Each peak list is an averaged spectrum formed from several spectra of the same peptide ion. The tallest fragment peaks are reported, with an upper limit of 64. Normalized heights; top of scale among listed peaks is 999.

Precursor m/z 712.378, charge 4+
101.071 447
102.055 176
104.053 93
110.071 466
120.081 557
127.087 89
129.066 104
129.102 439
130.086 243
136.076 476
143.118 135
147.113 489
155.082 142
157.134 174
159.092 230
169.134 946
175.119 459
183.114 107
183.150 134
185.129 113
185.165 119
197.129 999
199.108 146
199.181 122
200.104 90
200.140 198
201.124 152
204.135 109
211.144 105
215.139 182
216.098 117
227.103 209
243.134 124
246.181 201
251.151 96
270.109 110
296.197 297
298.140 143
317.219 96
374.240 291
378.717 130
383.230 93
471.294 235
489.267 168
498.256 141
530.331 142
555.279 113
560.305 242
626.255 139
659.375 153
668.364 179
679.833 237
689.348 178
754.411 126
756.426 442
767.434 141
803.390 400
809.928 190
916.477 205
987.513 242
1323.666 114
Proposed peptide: PVVSDGLVLIHTSN(+0.98)GQLQALNEADGAVK, probability 99%
PTMs: deamidation on N14
Calculated mass: 2845.4822 Da
Protein's organism: Escherichia coli
Fragment assignments: 101.071 imm. Q, 102.055 imm. E, 110.071 imm. H, 129.066 internal-GA, 129.102 y1-H2O, 130.086 y1-NH3, 147.113 y1, 157.134 internal-AL-CO, 169.134 a2, 185.129 internal-AL, 197.129 b2, 200.104 internal-QA, 246.181 y2, 251.151 internal-IH, 296.197 b3, 317.219 y3, 374.240 y4, 383.230 b4, 489.267 y5, 498.256 b5, 555.279 b6, 560.305 y6, 668.364 b7, 689.348 y7, 767.434 b8, 803.390 y8, 809.928 b16^2, 916.477 y9, 987.513 y10

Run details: This one is from Escherichia coli. The fragments were produced by HCD.